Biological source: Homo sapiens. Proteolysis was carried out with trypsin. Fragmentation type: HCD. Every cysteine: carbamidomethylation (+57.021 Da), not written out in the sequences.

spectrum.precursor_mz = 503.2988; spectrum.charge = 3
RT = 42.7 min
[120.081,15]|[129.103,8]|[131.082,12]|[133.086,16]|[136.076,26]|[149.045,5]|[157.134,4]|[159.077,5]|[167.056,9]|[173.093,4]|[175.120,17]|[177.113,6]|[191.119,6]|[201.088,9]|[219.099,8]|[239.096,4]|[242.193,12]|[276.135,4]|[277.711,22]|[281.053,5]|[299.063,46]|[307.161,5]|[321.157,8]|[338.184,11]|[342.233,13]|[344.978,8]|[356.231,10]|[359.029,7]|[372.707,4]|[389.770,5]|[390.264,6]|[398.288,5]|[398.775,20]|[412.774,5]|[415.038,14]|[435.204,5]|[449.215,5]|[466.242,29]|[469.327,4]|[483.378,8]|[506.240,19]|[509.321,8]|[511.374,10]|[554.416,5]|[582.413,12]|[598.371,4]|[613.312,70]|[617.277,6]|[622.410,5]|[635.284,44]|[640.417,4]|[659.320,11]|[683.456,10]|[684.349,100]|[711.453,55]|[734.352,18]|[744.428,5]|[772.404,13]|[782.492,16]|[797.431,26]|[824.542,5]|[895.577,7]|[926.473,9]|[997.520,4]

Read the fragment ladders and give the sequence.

Given a precursor m/z of 503.2988 and a charge of 3+, the neutral mass equals 1506.875 Da.

y series | from C-terminus | start H2O + H+ (19.018):
y1 175.120: +156.102 = R
y2 338.184: +163.064 = Y
y3 466.242: +128.058 = Q
y4 613.312: +147.070 = F
y5 684.349: +71.037 = A
y6 797.431: +113.082 = L/I
y7 926.473: +129.042 = E
y8 997.520: +71.047 = A
Last y ion to MH+: 510.36 = a stretch of undetermined residues

Stepping through the b ions from the N-terminus, beginning from a proton (1.007):
b? 398.288: +397.281 = a stretch of undetermined residues
b? 511.374: +113.086 = L/I
b? 582.413: +71.039 = A
b? 711.453: +129.040 = E
b? 824.542: +113.089 = L/I
b? 895.577: +71.035 = A

Sequence with mass gaps: <gap 397.281>LAELAFQYR. Mass does not tell L from I, so L stands for either.

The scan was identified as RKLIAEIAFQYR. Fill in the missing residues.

397.281: RKL, 397.280 by calculation
The peptide's calculated mass is 1506.867 Da.

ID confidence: 99%
Annotated peaks: 120.081 = Imm-F; 136.076 = Imm-Y; 173.093 = int. AE-CO; 175.120 = y1; 201.088 = int. AE; 276.135 = int. FQ; 307.161 = y4++; 321.157 = y2-NH3; 338.184 = y2; 356.231 = b6++; 398.288 = b3; 412.774 = b7++; 449.215 = y3-NH3; 466.242 = y3; 483.378 = a4; 511.374 = b4; 554.416 = a5; 582.413 = b5; 613.312 = y4; 683.456 = a6; 684.349 = y5; 711.453 = b6; 797.431 = y6; 824.542 = b7; 895.577 = b8; 926.473 = y7; 997.520 = y8